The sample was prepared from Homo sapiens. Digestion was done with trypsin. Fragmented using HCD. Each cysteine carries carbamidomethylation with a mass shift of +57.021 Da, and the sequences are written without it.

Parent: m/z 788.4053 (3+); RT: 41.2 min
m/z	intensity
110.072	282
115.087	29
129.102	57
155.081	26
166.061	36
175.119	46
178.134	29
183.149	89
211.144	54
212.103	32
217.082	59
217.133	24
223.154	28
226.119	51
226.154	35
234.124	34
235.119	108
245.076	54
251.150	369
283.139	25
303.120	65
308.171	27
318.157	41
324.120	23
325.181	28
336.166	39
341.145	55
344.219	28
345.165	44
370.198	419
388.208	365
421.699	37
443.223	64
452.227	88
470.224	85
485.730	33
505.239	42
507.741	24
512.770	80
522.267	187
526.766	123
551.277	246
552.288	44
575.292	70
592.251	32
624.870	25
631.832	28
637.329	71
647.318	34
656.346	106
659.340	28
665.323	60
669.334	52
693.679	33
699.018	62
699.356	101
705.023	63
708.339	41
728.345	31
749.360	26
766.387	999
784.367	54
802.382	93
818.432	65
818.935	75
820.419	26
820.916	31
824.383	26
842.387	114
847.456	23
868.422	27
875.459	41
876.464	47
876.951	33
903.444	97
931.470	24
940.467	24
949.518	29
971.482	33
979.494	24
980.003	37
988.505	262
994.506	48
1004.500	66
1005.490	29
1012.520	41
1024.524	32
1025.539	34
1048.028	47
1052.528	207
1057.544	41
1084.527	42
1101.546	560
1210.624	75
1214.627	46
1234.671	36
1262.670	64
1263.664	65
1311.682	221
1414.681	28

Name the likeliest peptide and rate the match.
LHHPQDGGPLPLPTHPFPYSR [99%]

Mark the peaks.
175.119	y1 +R
522.267	y4 +PYS
669.334	y5 +F
766.387	y6 +P
903.444	y7 +H
452.227	y7++
1004.500	y8 +T
1101.546	y9 +P
551.277	y9++
1214.627	y10 +L
1311.682	y11 +P
656.346	y11++
818.432	y15++
988.505	y18++ +PQD
659.340	y18+++
705.023	y19+++ +H
251.150	b2 +LH
388.208	b3 +H
728.345	b6 +PQD
842.387	b8 +GG
421.699	b8++
470.224	b9++ +P
1052.528	b10 +L
526.766	b10++
575.292	b11++ +P
1262.670	b12 +L
631.832	b12++
505.239	y4-NH3
749.360	y6-NH3
443.223	y7-H2O++
1084.527	y9-NH3
931.470	y17-NH3++
979.494	y18-H2O++
1048.028	y19-H2O++
370.198	b3-H2O
824.383	b8-H2O
223.154	a2
1024.524	a10
1234.671	a12
155.081	int GP
183.149	int PL-CO
211.144	int PL
212.103	int GGP
226.119	int PQ
235.119	int HP
318.157	int PTH-H2O
336.166	int PTH
341.145	int PQD
110.072	Imm-H
818.935	y15++ iso1
980.003	y18-H2O++ iso1
1263.664	b12 iso1